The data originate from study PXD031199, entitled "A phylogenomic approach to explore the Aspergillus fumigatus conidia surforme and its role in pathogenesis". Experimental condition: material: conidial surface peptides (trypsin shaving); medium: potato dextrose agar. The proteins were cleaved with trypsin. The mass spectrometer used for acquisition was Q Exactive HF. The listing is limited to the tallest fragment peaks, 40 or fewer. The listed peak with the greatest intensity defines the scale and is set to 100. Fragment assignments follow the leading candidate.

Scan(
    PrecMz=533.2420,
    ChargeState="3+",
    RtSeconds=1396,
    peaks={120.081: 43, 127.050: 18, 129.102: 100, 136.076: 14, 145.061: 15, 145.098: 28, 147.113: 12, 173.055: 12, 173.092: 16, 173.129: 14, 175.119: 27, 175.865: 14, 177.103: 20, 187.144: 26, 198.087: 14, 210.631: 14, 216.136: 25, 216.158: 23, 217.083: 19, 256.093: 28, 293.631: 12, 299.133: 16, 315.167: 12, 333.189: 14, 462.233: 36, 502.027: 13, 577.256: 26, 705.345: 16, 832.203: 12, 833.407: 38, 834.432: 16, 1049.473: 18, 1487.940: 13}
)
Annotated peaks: 120.081 F immonium, 833.407 y8, 462.233 y4, 256.093 b3-H2O, 175.119 y1, 577.256 y5, 1049.473 y10, 705.345 y6, 145.061 a2, 333.189 y3, 173.055 b2, 315.167 int(AKD)
Top candidate: GDTAGFSEGAKDEASR 99%
Modifications: none | Molecular formula: C64H100N20O28 | Monoisotopic mass: 1596.7016 Da | Error: +1.6 ppm | Backbone bonds with an ion: 8 of 15 | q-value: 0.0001 | Observed mass: 1596.704 Da | Order taken from the database: G1-D2, T3-F6, S7-E8, G9-A10, A14-S15